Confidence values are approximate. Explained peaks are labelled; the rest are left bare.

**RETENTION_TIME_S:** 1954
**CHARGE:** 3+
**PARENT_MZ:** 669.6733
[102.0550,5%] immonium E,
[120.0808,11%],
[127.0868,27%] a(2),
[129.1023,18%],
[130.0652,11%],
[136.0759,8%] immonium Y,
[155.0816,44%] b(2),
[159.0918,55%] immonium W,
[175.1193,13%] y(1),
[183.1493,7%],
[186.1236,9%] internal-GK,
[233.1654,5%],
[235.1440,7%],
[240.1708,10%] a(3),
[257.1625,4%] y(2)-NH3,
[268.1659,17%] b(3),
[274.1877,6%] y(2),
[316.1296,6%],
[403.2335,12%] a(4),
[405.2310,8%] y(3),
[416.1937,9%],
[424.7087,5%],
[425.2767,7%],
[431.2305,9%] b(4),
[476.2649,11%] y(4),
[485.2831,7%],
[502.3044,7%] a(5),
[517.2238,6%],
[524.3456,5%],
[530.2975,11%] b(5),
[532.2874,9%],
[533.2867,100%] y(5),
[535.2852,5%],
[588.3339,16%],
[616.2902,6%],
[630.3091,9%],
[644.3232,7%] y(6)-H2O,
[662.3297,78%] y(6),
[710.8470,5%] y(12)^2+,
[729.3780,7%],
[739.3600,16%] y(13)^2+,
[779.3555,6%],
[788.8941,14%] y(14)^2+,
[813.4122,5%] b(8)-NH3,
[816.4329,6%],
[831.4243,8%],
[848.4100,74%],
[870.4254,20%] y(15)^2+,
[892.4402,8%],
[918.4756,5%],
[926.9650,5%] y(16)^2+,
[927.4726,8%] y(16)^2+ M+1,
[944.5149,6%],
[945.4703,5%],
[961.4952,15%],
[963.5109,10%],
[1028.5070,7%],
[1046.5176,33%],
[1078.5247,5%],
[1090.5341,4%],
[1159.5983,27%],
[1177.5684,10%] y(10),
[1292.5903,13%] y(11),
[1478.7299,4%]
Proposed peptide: GPIYVGKDAEIW[+15.9949]EGAMVR [confident]
Molecular formula: C90H139N23O27S
Calculated mass: 2005.9931 Da
Error: +2.5 ppm
Explained intensity: 59%
Protein match: Sugar phosphate nucleotidyl transferase (Celly_2565, F0RIN8)
Residues: 186-203
Taxon: Cellulophaga lytica
Likely also present: EFSKPEILVFDIPSKEK/3 at m/z 669.37, with 588.33 y(5), 831.42 b(7), 944.51 b(8), 963.51 y(8)

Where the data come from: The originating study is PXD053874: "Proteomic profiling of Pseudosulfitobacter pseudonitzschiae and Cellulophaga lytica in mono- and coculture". Species listed for the study: Cellulophaga lytica and Pseudosulfitobacter pseudonitzschiae. Sample conditions: material: cells from agar colonies; medium: RMAR agar (1.2% agar). The digestion used trypsin. Acquired on Orbitrap Exploris 480 with HCD.